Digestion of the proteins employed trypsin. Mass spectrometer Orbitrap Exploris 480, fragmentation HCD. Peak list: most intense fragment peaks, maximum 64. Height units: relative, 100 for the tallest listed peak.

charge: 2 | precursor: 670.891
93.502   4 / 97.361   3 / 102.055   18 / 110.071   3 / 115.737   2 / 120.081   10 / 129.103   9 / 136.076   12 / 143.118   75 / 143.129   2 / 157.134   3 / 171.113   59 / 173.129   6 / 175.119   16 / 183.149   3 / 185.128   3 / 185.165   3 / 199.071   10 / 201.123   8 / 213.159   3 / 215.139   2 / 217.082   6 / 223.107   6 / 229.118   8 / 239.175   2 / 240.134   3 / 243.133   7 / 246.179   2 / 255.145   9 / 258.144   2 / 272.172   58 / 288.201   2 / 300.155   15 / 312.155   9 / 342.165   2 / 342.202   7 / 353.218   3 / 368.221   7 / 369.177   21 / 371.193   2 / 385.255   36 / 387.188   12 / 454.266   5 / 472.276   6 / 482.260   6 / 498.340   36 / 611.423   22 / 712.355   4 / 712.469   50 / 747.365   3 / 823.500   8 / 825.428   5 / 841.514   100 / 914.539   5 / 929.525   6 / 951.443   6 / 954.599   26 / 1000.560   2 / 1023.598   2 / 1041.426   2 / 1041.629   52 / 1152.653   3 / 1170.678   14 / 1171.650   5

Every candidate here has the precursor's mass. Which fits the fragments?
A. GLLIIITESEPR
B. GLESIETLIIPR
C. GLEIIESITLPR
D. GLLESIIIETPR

B - GLESIETLIIPR.

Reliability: 99%
Peaks accounted for: 102.055 imm E | 143.118 a2 | 171.113 b2 | 173.129 SI-CO internal | 175.119 y1 | 199.071 ES-H2O internal | 201.123 SI internal | 215.139 TL internal | 217.082 ES internal | 243.133 LE internal | 255.145 y2-NH3 | 272.172 y2 | 300.155 b3 | 369.177 b4-H2O | 385.255 y3 | 387.188 b4 | 482.260 b5-H2O | 498.340 y4 | 611.423 y5 | 712.355 b7-H2O | 712.469 y6 | 823.500 y7-H2O | 825.428 b8-H2O | 841.514 y7 | 954.599 y8 | 1041.629 y9 | 1152.653 y10-H2O | 1170.678 y10